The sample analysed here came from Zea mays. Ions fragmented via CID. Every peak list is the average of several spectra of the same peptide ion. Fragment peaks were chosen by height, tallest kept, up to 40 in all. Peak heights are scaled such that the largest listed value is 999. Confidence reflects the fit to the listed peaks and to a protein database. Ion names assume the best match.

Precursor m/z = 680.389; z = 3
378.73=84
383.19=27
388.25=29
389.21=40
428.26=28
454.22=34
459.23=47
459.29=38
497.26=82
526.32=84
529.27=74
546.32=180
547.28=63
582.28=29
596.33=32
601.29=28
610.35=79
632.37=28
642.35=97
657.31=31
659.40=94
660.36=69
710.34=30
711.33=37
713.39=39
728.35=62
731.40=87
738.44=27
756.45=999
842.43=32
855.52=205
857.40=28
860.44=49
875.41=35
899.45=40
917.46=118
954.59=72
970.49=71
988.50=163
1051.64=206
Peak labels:
m/z 388.25: y3
m/z 459.29: y4
m/z 546.32: y5
m/z 659.40: y6
m/z 756.45: y7
m/z 378.73: y7²⁺
m/z 855.52: y8
m/z 428.26: y8²⁺
m/z 954.59: y9
m/z 1051.64: y10
m/z 526.32: y10²⁺
m/z 389.21: b3
m/z 547.28: b5
m/z 660.36: b6
m/z 731.40: b7
m/z 860.44: b8
m/z 917.46: b9
m/z 988.50: b10
m/z 738.44: y7-H2O
m/z 529.27: b5-H2O
m/z 642.35: b6-H2O
m/z 713.39: b7-H2O
m/z 842.43: b8-H2O
m/z 899.45: b9-H2O
m/z 970.49: b10-H2O
m/z 632.37: a6
m/z 497.26: int PISAQ
m/z 610.35: int PISAQL
Top hit: FIQGTIAEGAPVVPISAQLK 99%
Chemical formula: C94H155N23O27
Matched intensity: 88%
Backbone bonds with an ion: 14 of 19
Order not fixed by the main ion series: F1-Q3, G4-T5, Q18-K20